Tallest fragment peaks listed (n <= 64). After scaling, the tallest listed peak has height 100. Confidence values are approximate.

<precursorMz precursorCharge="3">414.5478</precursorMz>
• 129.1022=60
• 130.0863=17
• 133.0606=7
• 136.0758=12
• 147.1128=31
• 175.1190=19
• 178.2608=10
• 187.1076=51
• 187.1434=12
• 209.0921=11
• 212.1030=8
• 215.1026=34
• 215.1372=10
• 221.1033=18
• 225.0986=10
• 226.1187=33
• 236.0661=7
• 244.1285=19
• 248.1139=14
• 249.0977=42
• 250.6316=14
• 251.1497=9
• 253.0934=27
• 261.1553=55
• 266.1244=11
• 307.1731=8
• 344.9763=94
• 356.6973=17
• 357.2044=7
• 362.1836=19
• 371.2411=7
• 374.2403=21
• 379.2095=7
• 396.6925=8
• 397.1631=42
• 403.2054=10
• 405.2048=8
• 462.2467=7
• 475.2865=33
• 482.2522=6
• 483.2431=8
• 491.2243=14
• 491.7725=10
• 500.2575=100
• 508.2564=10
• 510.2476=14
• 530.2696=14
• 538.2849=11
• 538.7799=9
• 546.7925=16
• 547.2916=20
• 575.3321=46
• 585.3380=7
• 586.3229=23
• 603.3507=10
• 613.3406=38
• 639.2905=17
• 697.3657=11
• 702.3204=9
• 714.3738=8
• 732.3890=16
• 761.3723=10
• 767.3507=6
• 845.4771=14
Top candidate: MQHLEQTLNK
Confidence in the match: high, 99%
Modified residues: none
Molecular formula: C52H88N16O17S
Calculated mass: 1240.6234 Da
Error: -1.5 ppm
Share of listed intensity explained: 36%
Bonds covered: 8 of 9
Precursor neutral mass: 1240.622 Da
Order taken from the database: M1-Q2
Labelled peaks:
147.11	y1
261.16	y2
374.24	y3
475.29	y4
603.35	y5
732.39	y6
845.48	y7
491.77	y8++
397.16	b3
510.25	b4
639.29	b5
767.35	b6
129.10	y1-H2O
130.09	y1-NH3
244.13	y2-NH3
585.34	y5-H2O
586.32	y5-NH3
714.37	y6-H2O
546.79	y9-H2O++
547.29	y9-NH3++
482.25	a4
379.21	QHL internal

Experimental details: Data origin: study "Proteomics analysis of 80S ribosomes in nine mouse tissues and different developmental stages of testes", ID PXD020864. Sample origin: Mus musculus. Sample conditions: material: liver; time: adult; extract: 80S ribosome (monosome) proteins. Proteins were digested with trypsin. Instrument: Orbitrap Fusion Lumos (fragmentation by HCD).